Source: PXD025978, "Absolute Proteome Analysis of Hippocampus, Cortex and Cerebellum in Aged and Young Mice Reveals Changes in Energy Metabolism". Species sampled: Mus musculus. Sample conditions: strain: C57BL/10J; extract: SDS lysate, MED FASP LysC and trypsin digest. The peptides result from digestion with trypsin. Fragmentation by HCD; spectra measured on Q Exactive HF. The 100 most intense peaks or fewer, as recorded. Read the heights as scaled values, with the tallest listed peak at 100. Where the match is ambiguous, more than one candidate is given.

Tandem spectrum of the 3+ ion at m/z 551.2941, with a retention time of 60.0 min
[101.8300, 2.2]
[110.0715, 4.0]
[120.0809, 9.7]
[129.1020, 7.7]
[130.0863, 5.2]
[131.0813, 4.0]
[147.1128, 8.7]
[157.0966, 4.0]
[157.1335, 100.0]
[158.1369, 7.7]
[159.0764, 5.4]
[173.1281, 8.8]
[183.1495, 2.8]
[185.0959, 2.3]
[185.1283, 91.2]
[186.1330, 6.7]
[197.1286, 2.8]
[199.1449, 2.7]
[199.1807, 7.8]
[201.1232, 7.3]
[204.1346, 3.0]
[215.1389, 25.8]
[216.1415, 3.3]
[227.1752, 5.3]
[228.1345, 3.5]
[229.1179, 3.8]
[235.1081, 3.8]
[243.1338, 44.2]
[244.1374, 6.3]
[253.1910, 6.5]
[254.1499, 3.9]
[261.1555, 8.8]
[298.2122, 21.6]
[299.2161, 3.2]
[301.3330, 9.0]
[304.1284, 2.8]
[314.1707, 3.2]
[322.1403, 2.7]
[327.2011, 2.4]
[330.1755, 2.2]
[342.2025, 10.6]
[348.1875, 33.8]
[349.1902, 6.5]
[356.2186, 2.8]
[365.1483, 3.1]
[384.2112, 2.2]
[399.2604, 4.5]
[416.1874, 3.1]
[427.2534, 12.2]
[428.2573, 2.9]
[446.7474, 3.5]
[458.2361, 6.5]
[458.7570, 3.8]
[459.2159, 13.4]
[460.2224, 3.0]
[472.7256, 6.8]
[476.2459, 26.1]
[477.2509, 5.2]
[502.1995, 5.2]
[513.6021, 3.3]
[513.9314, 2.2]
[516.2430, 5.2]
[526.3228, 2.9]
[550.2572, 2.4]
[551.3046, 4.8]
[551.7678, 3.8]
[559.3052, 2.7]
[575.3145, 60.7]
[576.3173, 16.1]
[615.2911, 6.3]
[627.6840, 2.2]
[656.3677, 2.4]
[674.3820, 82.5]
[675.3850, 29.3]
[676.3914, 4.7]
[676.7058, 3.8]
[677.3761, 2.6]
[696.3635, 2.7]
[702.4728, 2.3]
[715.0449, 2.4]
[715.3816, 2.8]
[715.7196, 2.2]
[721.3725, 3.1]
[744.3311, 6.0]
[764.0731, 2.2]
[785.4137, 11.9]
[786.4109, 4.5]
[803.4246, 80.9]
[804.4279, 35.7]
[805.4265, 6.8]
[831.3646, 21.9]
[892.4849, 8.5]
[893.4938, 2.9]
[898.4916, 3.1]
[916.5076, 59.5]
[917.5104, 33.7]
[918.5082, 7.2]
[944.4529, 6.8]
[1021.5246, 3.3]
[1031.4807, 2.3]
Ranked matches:
- LPSSFVEPVHSEPVK (90%)
Formula: C76H118N18O23
Calculated mass: 1650.8617 Da
Mass error: -0.8 ppm
Matched intensity: 6%
Bonds covered: 7 of 14
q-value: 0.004
Species: Mus musculus
Neutral mass: 1650.860 Da
Annotated peaks:
* 110.0715 = imm(H)
* 120.0809 = imm(F)
* 129.1020 = y1-H2O
* 130.0863 = y1-NH3
* 147.1128 = y1
* 183.1495 = a2
* 446.7474 = y8^2
* 513.6021 = y14^3
* 513.9314 = y14^3 M+1
* 559.3052 = y5
* 696.3635 = y6
* 721.3725 = y13^2
* 892.4849 = y8
* 893.4938 = y8 M+1
* 1021.5246 = y9
Apparently also in the isolation window: ALLEVVQSGGK, 2+, precursor 550.82. Ions: b2 185.1283, y2 204.1346, y3 261.1555, b3 298.2122, y4 348.1875, b4 427.2534, y5 476.2459, b5 526.3228, y6 575.3145, y7 674.3820, y8 803.4246, y9 916.5076